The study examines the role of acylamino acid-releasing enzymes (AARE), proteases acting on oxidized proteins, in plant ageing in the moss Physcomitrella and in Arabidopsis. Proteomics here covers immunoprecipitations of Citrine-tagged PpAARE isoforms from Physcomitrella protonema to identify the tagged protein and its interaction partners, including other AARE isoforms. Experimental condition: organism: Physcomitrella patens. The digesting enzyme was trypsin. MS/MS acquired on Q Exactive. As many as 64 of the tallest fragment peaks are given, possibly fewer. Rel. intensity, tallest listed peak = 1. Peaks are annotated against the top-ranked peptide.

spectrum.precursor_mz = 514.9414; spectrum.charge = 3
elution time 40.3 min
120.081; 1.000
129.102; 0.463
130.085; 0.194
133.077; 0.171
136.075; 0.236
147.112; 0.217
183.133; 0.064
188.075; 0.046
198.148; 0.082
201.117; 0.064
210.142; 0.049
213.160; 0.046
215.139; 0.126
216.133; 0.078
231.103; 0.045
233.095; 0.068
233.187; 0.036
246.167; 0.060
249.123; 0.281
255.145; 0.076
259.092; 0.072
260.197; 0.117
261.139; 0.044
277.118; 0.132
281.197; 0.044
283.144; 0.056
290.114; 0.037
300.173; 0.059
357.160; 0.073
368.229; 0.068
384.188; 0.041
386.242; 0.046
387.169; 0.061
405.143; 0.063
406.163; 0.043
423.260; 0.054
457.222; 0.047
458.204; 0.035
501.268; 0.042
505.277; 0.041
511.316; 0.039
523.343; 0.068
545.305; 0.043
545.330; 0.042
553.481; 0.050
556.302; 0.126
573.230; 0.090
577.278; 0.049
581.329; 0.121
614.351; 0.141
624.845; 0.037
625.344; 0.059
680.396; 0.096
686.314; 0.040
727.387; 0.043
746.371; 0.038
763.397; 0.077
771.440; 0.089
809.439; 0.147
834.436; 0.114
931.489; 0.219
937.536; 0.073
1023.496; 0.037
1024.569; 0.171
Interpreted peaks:
| m/z | ion |
|---|---|
| 147.112 | y1 |
| 260.197 | y2 |
| 423.260 | y3 |
| 581.329 | y5 |
| 680.396 | y6 |
| 809.439 | y7 |
| 937.536 | y8 |
| 1024.569 | y9 |
| 277.118 | b2 |
| 406.163 | b3 |
| 129.102 | y1-18 |
| 130.085 | y1-17 |
| 624.845 | y11-18^2 |
| 249.123 | a2 |
| 216.133 | int SK |
| 259.092 | int EE |
| 120.081 | imm(F) |
| 136.075 | imm(Y) |
Possible peptides: {"FEEISKEVSAYLK": 0.99}
Calculated monoisotopic mass: 1541.7977 Da
Matched intensity: 54%
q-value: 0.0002